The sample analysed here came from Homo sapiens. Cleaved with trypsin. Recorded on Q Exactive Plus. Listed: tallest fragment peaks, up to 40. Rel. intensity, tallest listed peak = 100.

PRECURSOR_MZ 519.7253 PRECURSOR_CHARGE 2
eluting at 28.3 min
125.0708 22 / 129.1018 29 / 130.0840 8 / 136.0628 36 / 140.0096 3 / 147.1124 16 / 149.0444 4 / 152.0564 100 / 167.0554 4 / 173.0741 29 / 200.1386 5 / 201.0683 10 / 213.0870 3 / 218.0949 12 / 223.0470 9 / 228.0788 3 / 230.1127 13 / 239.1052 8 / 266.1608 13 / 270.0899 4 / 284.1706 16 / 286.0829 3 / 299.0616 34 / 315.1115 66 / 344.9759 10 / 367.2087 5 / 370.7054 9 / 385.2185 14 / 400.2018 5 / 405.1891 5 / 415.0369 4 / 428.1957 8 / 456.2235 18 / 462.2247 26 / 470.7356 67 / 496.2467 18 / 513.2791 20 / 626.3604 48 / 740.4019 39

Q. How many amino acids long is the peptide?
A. Length: 8 residues.

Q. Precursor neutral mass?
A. 1037.436 Da. Working: subtract the proton mass 1.00728 from the m/z, then multiply by 2.

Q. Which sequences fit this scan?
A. S[Phospho]MNIQTHK
Probability correct: 99%

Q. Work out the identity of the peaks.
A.
y1-H2O: 129.1018
y1-NH3: 130.0840
a1: 140.0096
y1: 147.1124
b2-H3PO4: 201.0683
int(QT): 230.1127
y2-H2O: 266.1608
y2: 284.1706
b3-H3PO4: 315.1115
y3-H2O: 367.2087
y6²⁺: 370.7054
y3: 385.2185
b4-H3PO4: 428.1957
p-H3PO4²⁺: 470.7356
y4-NH3: 496.2467
y4: 513.2791
y5: 626.3604
y6: 740.4019